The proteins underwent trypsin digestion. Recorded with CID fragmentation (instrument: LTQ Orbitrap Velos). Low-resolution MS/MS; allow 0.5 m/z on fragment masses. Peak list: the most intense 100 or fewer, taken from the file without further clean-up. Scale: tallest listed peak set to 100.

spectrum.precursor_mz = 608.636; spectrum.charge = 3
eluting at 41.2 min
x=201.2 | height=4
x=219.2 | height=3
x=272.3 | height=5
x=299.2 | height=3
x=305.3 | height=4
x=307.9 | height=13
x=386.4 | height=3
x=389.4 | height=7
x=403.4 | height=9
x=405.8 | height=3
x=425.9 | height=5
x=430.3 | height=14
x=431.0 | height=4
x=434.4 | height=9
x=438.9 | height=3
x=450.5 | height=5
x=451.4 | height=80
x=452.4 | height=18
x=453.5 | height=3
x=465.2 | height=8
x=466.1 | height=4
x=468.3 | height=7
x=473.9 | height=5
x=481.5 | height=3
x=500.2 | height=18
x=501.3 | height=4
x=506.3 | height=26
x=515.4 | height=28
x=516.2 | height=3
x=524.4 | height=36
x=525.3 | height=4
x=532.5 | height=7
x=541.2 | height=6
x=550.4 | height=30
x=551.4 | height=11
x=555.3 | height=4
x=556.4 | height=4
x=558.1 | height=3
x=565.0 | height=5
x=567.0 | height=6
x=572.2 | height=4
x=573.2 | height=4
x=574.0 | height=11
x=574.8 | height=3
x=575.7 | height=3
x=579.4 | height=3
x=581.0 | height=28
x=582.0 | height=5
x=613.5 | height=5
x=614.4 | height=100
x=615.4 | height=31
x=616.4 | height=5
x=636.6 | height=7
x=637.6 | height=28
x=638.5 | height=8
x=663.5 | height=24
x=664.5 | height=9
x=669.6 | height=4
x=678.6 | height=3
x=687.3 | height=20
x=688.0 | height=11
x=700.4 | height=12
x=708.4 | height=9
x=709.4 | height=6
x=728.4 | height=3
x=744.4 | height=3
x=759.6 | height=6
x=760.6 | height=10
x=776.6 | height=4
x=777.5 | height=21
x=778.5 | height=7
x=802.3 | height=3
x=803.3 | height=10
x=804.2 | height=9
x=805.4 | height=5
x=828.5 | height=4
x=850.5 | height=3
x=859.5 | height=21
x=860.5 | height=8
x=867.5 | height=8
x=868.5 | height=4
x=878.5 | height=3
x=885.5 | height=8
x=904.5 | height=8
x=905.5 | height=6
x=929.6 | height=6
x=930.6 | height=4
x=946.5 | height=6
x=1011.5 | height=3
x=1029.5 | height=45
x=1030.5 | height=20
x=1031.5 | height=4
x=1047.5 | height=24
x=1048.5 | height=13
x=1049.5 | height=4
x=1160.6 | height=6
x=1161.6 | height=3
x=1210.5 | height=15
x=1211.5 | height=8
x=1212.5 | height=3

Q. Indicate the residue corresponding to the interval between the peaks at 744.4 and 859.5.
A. A residue mass of 115.0, that of aspartate (D), matches the observed gap of 115.1.

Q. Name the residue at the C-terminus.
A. The residue is lysine (K).

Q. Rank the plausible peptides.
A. [iTRAQ8plex]-YM[Oxidation]EDSTYYK[iTRAQ8plex] 99%

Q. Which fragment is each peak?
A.
y2 2+ 307.9
b4 2+ 430.3
y1-NH3 434.4
y1 451.4
y1 13C 452.4
b1 468.3
b6-H2O 2+ 515.4
b6 2+ 524.4
y2 614.4
b8 2+ 687.3
b3 744.4
y3-NH3 760.6
y3 777.5
y3 13C 778.5
b4 859.5
b4 13C 860.5
y4 878.5
b5 946.5
b6-H2O 1029.5
b6-H2O 13C 1030.5
b6 1047.5
b6 13C 1048.5
b7 1210.5
b7 13C 1211.5

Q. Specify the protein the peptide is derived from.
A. Focal adhesion kinase 1 (Ptk2, O35346, Rattus norvegicus), residues 570 to 578.